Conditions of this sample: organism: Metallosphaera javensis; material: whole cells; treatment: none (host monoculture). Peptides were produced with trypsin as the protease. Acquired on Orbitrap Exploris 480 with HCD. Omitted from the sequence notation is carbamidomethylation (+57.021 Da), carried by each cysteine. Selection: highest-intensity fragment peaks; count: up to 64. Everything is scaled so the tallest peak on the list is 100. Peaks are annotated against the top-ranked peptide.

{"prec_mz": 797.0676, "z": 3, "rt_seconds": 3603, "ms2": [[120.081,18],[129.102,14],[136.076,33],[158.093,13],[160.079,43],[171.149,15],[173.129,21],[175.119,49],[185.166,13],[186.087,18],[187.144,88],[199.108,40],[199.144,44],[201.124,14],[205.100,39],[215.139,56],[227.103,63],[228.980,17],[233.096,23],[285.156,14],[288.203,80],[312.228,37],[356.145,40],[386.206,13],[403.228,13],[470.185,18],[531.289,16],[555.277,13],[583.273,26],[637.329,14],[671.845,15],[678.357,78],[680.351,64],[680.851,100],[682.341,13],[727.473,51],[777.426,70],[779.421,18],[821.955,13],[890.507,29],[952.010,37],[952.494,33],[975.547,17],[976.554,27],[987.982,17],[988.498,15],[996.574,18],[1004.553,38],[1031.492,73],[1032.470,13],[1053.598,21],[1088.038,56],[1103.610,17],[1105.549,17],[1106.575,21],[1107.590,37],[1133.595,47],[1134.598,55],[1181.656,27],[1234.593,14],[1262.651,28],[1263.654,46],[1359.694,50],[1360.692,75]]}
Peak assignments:
175.12 → y1
637.33 → y5
1105.55 → y9
1234.59 → y10
987.98 → y17^2+
1031.49 → y18^2+
1088.04 → y19^2+
215.14 → b2
158.09 → y1-NH3
682.34 → b13-H2O^2+
187.14 → a2
356.15 → int(EPE)
136.08 → immonium Y
Best match: TLISASN[Deamidated]RVPDEPELEALYDR 80%
Measured neutral mass: 2388.181 Da